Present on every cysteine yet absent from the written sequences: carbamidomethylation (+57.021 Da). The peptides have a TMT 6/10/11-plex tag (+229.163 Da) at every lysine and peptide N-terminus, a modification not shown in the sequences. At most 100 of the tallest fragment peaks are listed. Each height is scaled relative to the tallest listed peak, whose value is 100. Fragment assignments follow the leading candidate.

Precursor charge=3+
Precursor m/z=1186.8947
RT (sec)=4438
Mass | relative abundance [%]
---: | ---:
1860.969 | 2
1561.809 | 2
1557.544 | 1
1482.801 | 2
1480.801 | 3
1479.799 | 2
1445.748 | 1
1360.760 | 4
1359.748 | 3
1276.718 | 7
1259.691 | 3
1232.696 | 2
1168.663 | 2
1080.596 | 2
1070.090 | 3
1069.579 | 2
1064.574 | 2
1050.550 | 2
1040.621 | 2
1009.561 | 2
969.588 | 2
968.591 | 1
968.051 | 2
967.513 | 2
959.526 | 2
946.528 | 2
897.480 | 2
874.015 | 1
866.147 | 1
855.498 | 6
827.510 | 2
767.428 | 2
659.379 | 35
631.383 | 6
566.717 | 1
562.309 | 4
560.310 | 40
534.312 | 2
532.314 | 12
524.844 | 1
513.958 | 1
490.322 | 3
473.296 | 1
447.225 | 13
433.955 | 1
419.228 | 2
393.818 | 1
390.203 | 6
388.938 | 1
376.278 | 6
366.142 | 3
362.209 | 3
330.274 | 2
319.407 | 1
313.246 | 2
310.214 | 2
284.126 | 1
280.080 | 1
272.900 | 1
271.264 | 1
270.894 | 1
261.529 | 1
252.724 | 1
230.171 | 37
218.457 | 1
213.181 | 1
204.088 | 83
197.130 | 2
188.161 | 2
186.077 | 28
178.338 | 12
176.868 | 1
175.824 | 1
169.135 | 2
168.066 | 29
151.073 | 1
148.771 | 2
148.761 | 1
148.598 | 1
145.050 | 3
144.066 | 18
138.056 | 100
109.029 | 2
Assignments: 376.28 -> y(1), 490.32 -> y(2), 767.43 -> y(4), 967.51 -> y(6), 1080.60 -> y(7), 1276.72 -> y(9), 390.20 -> b(1), 447.23 -> b(2), 560.31 -> b(3), 659.38 -> b(4), 855.50 -> b(6), 968.59 -> b(7), 1168.66 -> b(9), 473.30 -> y(2)-NH3, 1259.69 -> y(9)-NH3, 362.21 -> a(1), 419.23 -> a(2), 532.31 -> a(3), 631.38 -> a(4), 827.51 -> a(6), 138.06 -> ox HexNAc fragment, 144.07 -> ox HexNAc fragment, 168.07 -> ox HexNAc-2H2O, 186.08 -> ox HexNAc-H2O, 204.09 -> ox HexNAc, 366.14 -> ox HexHexNAc, 968.05 -> Y0 2+, 1069.58 -> Y1 2+, 169.14 -> internal VP-CO, 197.13 -> internal VP, 310.21 -> internal LVP, 230.17 -> tag ion, 969.59 -> b(7) isotope
Candidate sequences:
#1 CGLVPVLAENYN(HexNAc4Hex5)K isolated at M+1 | 90%
Chemical formula: C143[13C]8H247N23[15N]2O69S | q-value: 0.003 | Observed mass: 3557.662 Da (M+1 peak) | Residues whose order the peaks leave open: P5-V6, A8-E9, N10-Y11

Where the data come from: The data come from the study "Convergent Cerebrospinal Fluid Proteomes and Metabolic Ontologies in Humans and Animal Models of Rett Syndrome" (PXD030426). The study's record names Homo sapiens and Rattus norvegicus. Proteolysis was carried out with trypsin. Fragmentation was carried out by HCD, with Orbitrap Fusion Lumos as the instrument.